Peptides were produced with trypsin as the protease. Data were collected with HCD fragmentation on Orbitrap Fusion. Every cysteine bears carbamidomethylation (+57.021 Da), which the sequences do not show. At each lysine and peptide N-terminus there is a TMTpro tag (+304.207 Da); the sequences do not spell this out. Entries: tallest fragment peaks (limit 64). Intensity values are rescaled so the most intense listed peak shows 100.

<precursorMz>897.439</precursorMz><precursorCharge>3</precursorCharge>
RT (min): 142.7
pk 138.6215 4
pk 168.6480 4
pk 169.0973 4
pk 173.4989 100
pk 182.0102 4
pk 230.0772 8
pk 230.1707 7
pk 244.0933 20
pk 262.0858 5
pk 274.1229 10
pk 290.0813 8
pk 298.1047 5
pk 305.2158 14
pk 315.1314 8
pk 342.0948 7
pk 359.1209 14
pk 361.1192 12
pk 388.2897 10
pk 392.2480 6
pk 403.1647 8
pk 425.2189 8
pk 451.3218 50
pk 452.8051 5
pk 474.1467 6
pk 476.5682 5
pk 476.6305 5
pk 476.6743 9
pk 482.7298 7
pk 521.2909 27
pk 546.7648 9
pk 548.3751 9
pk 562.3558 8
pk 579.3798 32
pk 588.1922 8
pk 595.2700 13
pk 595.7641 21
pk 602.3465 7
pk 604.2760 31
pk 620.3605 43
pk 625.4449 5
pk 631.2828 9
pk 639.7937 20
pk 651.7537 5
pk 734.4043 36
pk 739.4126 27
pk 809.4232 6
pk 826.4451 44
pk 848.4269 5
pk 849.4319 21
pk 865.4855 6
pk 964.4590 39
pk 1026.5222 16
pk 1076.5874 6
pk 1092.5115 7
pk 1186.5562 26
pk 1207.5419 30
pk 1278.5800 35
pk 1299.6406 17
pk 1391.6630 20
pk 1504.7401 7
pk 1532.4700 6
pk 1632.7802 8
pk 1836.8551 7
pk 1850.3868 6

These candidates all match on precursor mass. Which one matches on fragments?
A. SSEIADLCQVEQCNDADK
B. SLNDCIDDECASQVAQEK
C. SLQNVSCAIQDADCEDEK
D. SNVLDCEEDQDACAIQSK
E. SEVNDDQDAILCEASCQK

E (SEVNDDQDAILCEASCQK).

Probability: 0.99
Assignments:
230.08	int(ND)
244.09	int(DQ)
262.09	int(CE-CO)
274.12	int(LC)
290.08	int(CE)
305.22	intact tag
315.13	int(QDA)
359.12	int(DDQ)
361.12	int(CEA)
392.25	b1
403.16	int(LCE)
451.32	y1
474.15	int(DDQD)
521.29	b2
562.36	y2-NH3
579.38	y2
602.35	b3-H2O
620.36	b3
734.40	b4
739.41	y3
809.42	y4-NH3
826.45	y4
849.43	b5
964.46	b6
1026.52	y6
1092.51	b7
1186.56	y7
1207.54	b8
1278.58	b9
1299.64	y8
1391.66	b10
1504.74	b11